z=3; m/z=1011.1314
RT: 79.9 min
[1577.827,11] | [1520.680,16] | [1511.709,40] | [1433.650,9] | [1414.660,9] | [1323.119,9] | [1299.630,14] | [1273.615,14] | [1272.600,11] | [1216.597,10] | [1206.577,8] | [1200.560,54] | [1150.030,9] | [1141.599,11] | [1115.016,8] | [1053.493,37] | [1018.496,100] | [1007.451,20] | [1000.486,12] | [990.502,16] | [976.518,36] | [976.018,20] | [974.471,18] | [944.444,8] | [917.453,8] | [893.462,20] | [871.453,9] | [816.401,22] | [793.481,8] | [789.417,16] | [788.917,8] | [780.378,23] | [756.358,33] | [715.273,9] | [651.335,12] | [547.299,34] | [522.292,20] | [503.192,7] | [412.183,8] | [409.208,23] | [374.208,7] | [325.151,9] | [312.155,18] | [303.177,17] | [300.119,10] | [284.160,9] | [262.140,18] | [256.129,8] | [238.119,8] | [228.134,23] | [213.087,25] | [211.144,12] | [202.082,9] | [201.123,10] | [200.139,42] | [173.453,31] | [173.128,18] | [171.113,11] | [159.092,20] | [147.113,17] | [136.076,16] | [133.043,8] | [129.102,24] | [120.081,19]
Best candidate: NIYRPGDTTPTGC[Carbamidomethyl]SPDVFC[Carbamidomethyl]LEELFDK [0.99]
PTMs: carbamidomethylation on C13 and carbamidomethylation on C19 | Chemical formula: C132H199N33O45S2 | Theoretical neutral mass: 3030.3739 Da | Mass error: -0.5 ppm | Matched intensity: 69% | Bond coverage: 20 of 25 | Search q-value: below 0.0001 | Observed mass: 3030.372 Da | Order not fixed by the main ion series: N1-I2, Y3-R4, P5-D7, P10-T11
Assignments: 120.081 = imm(F) | 129.102 = y1-H2O | 133.043 = imm(C(cam)) | 136.076 = imm(Y) | 147.113 = y1 | 200.139 = a2 | 213.087 = int. PD | 228.134 = b2 | 238.119 = int. PTG-H2O | 256.129 = int. PTG | 262.140 = y2 | 300.119 = int. SPD | 312.155 = int. PDV | 409.208 = y3 | 503.192 = int. PTGC[Carbamidomethyl]S | 522.292 = y4 | 547.299 = b4 | 651.335 = y5 | 756.358 = y12^2+ | 780.378 = y6 | 816.401 = b7 | 893.462 = y7 | 917.453 = b8 | 990.502 = a9 | 1000.486 = b9-H2O | 1007.451 = y17^2+ | 1018.496 = b9 | 1053.493 = y8 | 1200.560 = y9 | 1216.597 = b11 | 1273.615 = b12 | 1299.630 = y10 | 1414.660 = y11 | 1433.650 = b13 | 1511.709 = y12 | 1520.680 = b14

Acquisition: The study covers Sulfurospirillum multivorans and Sulfurospirillum cavolei NBRC 109482. Recorded for this sample: material: cells; extract: crude extract, short SDS gel cleanup. The proteins underwent trypsin digestion. Instrument: Orbitrap Fusion (fragmentation by HCD).